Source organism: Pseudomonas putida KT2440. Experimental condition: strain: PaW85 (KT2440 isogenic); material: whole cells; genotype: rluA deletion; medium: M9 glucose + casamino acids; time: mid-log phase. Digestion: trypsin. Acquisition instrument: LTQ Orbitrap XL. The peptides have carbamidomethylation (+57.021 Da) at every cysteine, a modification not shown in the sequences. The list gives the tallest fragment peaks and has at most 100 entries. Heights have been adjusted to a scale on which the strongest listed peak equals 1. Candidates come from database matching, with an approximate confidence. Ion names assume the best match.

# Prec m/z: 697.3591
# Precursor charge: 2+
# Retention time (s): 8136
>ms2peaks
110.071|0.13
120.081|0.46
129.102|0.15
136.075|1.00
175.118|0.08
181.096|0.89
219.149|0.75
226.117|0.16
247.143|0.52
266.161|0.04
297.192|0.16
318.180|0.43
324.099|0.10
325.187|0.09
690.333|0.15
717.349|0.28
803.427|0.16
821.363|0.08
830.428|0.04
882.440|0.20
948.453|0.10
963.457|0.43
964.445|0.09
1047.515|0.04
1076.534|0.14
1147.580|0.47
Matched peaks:
m/z 120.081: immonium F
m/z 129.102: y1-H2O+
m/z 219.149: a2+
m/z 247.143: b2+
m/z 318.180: b3+
m/z 690.333: y7+
m/z 803.427: y8+
m/z 963.457: y9+
m/z 1076.534: y10+
m/z 1147.580: y11+
Top hit: FVALCLNAGETAK 90%
Monoisotopic mass: 1392.7071 Da | Intensity explained: 51% | Taxon: Pseudomonas putida